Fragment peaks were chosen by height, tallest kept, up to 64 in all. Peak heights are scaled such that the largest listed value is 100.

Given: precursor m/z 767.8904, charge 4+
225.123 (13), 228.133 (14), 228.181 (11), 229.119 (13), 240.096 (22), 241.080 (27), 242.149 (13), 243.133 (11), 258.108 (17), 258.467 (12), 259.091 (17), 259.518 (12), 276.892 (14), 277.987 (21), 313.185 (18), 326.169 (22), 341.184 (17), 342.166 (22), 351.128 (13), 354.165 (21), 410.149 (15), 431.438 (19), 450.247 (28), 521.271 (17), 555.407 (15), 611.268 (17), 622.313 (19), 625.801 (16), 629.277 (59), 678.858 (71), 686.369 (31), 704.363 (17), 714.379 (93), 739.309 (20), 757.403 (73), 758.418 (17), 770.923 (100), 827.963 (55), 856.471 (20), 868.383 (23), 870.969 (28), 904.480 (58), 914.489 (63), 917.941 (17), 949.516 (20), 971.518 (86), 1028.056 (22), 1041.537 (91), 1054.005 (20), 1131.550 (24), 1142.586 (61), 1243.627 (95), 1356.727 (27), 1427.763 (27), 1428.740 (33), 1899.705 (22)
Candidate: QLEEEQEQLNSSLLALTTHFAHVQFR
Confidence: confident, 99%
Also possible: n/a
Modified residues: none; Theoretical neutral mass: 3067.5363 Da; Bond coverage: 16 of 25; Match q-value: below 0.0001; Organism: Mytilus edulis; Measured neutral mass: 3067.532 Da; Residues the ladder does not order: Q1-L2, Q6-Q8, S12-L13, H22-V23, Q24-R26
Ions assigned:
b2-NH3 225.123
int. LN 228.133
int. EQ-H2O 240.096
int. EE-H2O 241.080
b2 242.149
int. LE 243.133
int. EQ 258.108
int. EE 259.091
b3-NH3 354.165
y3 450.247
y8++ 521.271
b5-H2O 611.268
y10++ 622.313
b5 629.277
y11++ 678.858
y5 686.369
y12++ 714.379
y6 757.403
y13++ 770.923
b7-H2O 868.383
y15++ 870.969
y7 904.480
y16++ 914.489
y17++ 971.518
y18++ 1028.056
y8 1041.537
y9 1142.586
y10 1243.627
y11 1356.727
y12 1427.763

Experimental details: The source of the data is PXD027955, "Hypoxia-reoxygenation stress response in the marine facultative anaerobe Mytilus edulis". Sample organism: Mytilus edulis. Recorded for this sample: material: digestive gland mitochondria; extract: phosphoprotein enrichment; treatment: normoxic control. Proteolytic enzyme: trypsin. These spectra were measured on Q Exactive.